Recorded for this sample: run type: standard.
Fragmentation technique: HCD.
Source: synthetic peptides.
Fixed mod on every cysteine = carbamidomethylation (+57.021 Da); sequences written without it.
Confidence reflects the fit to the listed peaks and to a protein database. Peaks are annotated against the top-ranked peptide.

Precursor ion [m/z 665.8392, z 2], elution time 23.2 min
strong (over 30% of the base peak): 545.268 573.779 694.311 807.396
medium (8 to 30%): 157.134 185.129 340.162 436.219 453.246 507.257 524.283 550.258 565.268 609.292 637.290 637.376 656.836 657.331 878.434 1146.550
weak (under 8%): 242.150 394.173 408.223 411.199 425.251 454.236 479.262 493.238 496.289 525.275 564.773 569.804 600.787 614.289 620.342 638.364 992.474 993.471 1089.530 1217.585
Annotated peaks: 436.219 [y4]; 493.238 [y5]; 550.258 [y6]; 637.290 [y7]; 694.311 [y8]; 807.396 [y9]; 878.434 [y10]; 992.474 [y11]; 1089.530 [y12]; 545.268 [y12^2+]; 1146.550 [y13]; 573.779 [y13^2+]; 1217.585 [y14]; 609.292 [y14^2+]; 185.129 [b2]; 242.150 [b3]; 453.246 [b5]; 524.283 [b6]; 569.804 [b13^2+]; 564.773 [y13-18^2+]; 565.268 [y13-17^2+]; 600.787 [y14-17^2+]; 507.257 [b6-17]; 620.342 [b7-17]; 157.134 [a2]; 425.251 [a5]; 496.289 [a6]; 656.836 [parent-18^2+]; 657.331 [parent-17^2+]; 340.162 [AGPN internal]; 993.471 [y11 M+1]
Call: IAGPNALGSGGSRSS
Match confidence: 0.99
Close rivals: n/a
Molecular formula: C53H91N19O21 | Intensity explained: 93% | Backbone bonds with an ion: 12 of 14 | Observed mass: 1329.664 Da | Residues whose order the peaks leave open: S12-R13